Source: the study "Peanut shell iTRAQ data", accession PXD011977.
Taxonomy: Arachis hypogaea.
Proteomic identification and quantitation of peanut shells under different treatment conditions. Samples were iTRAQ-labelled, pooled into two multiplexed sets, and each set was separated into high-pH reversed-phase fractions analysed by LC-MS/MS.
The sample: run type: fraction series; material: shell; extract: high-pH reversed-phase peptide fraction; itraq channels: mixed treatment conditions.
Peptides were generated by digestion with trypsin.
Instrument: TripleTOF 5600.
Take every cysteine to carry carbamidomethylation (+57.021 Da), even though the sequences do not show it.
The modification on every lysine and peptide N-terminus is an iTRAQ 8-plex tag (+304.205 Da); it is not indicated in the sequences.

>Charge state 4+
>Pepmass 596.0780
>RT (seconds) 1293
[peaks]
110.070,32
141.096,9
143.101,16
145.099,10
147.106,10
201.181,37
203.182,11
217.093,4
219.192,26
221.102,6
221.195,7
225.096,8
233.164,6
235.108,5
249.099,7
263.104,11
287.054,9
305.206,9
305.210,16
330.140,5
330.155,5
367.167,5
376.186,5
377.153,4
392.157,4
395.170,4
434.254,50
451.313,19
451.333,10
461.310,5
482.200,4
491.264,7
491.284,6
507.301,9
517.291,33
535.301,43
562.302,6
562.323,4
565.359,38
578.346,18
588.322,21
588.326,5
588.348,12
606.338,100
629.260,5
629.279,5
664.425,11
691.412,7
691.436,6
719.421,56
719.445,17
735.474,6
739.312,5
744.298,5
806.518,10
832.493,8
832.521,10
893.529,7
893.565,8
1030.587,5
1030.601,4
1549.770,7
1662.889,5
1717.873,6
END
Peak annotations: 606.338 b3; 719.421 b4; 434.254 b1; 535.301 b2; 565.359 y2; 517.291 b2-H2O; 110.070 H immonium; 451.313 y1; 578.346 a3; 305.210 cleaved tag; 263.104 int FD; 664.425 y3; 832.521 b5; 806.518 y5; 507.301 a2; 225.096 int HS; 893.529 y6; 1549.770 y11; 1717.873 b13; 735.474 y4; 376.186 int LFD; 1662.889 y12; 235.108 int FD-CO; 588.326 b3-H2O; 482.200 int EQHS; 1030.601 y7
Hits:
1. ETALLFDEQHSAAVNK (99%)
Modifications: only the fixed ones | Chemical formula: C91[13C]14H169N27[15N]2O33 | Mass error: -0.8 ppm | Explained intensity: 61% | Bond coverage: 12 of 15 | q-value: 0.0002